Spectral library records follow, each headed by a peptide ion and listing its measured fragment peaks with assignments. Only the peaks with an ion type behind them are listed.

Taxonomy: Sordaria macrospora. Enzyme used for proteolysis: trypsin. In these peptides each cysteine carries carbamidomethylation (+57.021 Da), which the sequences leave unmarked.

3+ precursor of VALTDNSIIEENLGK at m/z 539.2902
129.1022	6	y(1)-H2O
143.1180	13	a(2)
147.1125	4	y(1)
171.1125	16	b(2)
204.1345	13	y(2)
215.1393	9	internal LT
243.1331	6	internal IE
317.2184	11	y(3)
355.1239	6	internal EEN-H2O
373.1354	8	internal EEN
418.1563	4	internal TDNS
431.2613	10	y(4)
486.2195	12	internal IEEN
500.2714	4	b(5)
542.2927	5	y(5)-H2O
560.3032	27	y(5)
614.3096	4	b(6)
671.3368	9	y(6)-H2O
683.3344	17	b(7)-H2O
684.3251	8	b(7)-NH3
689.3470	57	y(6)
701.3444	14	b(7)
802.4280	100	y(7)
915.5126	7	y(8)
Chance of being right: 99%

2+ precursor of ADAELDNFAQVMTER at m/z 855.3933
159.0767	8	a(2)
173.0931	5	internal AE-CO
175.1191	21	y(1)
187.0712	27	b(2)
201.0872	32	internal AE
258.1087	39	b(3)
304.1617	9	y(2)
314.1712	10	internal AEL
316.1133	20	internal DAE
359.1569	10	a(4)
369.1407	8	b(4)-H2O
387.1509	33	b(4)
405.2088	34	y(3)
429.1984	12	internal DAEL
536.2500	54	y(4)
615.2595	7	b(6)
635.3184	37	y(5)
712.2756	7	b(7)-NH3
763.3765	46	y(6)
834.4127	100	y(7)
859.3477	5	b(8)-NH3
876.3696	5	b(8)
981.4817	40	y(8)
1095.5245	45	y(9)
1096.5276	50	y(9)+i
1210.5499	79	y(10)
1211.5530	82	y(10)+i
1323.6364	34	y(11)
1324.6394	48	y(11)+i
Chance of being right: 99%

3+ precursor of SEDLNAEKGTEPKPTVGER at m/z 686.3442
175.1195	6	y(1)
186.0878	3	internal NA
189.0872	20	a(2)
201.1236	3	internal TV
217.0819	23	b(2)
226.1546	20	internal PK
228.1345	2	internal LN
332.1082	41	b(3)
343.1603	2	internal DLN
361.1821	2	y(3)
460.2493	3	y(4)
561.2946	3	y(5)
649.8581	3	y(12)²⁺
658.3512	100	y(6)
806.9214	6	y(15)²⁺
883.4958	34	y(8)
1170.6024	16	y(11)
1174.5120	16	b(11)
1298.6975	2	y(12)
1595.8069	16	y(15)-NH3
Chance of being right: 99%

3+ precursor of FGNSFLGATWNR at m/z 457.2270
120.0811	100	immonium F
175.1188	25	y(1)
177.1023	6	a(2)
205.0974	8	b(2)
272.1354	10	y(2)-NH3
289.1617	19	y(2)
319.1418	9	b(3)
343.6721	7	y(6)-H2O²⁺
388.1594	10	b(4)-H2O
389.1451	7	b(4)-NH3
406.1705	11	b(4)
475.2412	44	y(3)
525.2452	7	a(5)
535.2302	10	b(5)-H2O
536.2151	7	b(5)-NH3
553.2393	7	b(5)
576.2892	51	y(4)
629.3138	7	y(5)-H2O
647.3249	16	y(5)
686.3339	35	y(6)-H2O
687.3273	8	y(6)-NH3
704.3462	99	y(6)
799.4203	13	y(7)-H2O
Chance of being right: 99%